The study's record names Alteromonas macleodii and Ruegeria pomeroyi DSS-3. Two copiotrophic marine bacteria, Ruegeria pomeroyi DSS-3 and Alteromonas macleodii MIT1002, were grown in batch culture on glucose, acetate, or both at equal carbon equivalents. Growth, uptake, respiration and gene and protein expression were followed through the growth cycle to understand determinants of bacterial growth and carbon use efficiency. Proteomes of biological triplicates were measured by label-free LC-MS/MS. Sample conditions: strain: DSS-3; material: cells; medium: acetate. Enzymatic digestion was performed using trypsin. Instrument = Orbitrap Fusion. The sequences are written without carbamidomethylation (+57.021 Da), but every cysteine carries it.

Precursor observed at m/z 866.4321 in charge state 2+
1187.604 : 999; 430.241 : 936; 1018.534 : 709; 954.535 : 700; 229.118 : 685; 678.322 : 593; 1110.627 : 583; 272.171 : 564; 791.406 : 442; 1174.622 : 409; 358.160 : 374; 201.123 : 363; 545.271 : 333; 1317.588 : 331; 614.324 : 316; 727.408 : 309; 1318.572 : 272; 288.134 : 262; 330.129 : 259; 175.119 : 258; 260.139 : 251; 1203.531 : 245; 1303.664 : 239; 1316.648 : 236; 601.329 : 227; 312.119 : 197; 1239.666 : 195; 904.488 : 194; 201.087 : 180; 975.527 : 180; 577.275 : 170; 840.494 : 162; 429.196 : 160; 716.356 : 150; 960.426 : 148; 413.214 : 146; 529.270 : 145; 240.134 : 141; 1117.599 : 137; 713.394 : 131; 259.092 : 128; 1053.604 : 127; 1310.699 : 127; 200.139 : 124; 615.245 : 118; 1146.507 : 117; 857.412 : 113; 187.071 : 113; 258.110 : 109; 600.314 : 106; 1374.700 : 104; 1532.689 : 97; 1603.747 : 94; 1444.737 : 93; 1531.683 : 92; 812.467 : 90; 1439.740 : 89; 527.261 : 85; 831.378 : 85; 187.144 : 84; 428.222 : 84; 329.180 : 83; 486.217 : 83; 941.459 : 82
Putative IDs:
1. VEEAEGVNLITM[Oxidation]PGTR - 99%
Modified residues: oxidation on M12
Intensity explained: 58%
Interpreted peaks: 175.12 [y1]; 201.12 [a2]; 229.12 [b2]; 258.11 [internal-AEG]; 312.12 [internal-EEA-18]; 330.13 [internal-EEA]; 358.16 [b3]; 413.21 [y4-17]; 429.20 [b4]; 430.24 [y4]; 577.28 [y5]; 614.32 [y6-64]; 678.32 [y6]; 727.41 [y7-64]; 791.41 [y7]; 840.49 [y8-64]; 904.49 [y8]; 941.46 [b9]; 954.54 [y9-64]; 1018.53 [y9]; 1053.60 [y10-64]; 1110.63 [y11-64]; 1117.60 [y10]; 1174.62 [y11]; 1239.67 [y12-64]; 1303.66 [y12]; 1310.70 [y13-64]; 1374.70 [y13]; 1439.74 [y14-64]